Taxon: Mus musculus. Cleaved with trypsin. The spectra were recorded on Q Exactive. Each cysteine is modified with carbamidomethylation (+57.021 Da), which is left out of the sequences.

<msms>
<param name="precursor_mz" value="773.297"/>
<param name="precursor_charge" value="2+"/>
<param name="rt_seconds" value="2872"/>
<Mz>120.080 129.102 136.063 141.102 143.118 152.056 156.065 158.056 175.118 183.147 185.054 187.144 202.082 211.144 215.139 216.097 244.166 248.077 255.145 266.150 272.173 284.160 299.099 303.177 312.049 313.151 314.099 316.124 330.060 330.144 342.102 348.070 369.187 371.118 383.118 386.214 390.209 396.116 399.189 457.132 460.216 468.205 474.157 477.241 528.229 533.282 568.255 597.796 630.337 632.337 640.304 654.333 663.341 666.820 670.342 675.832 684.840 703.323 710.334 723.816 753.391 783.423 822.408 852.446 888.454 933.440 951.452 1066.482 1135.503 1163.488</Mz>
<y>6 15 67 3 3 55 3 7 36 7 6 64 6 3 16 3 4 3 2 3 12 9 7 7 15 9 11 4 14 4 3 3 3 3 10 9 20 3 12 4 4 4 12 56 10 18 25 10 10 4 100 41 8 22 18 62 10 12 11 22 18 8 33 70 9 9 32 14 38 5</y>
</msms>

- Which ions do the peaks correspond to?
  175.118: y(1) +R, 303.177: y(2) +Q, 390.209: y(3) +S, 477.241: y(4) +S, 640.304: y(5) +Y, 753.391: y(6) +I, 215.139: b(2) +TL, 460.216: y(4)-NH3, 822.408: y(7)-H3PO4, 951.452: y(8)-H3PO4, 1066.482: y(9)-H3PO4, 284.160: b(3)-H3PO4, 399.189: b(4)-H3PO4, 528.229: b(5)-H3PO4, 187.144: a(2), 396.116: int LS(ph)D

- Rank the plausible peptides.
  TLS(ph)DES(ph)IYSSQR [very likely, 95%]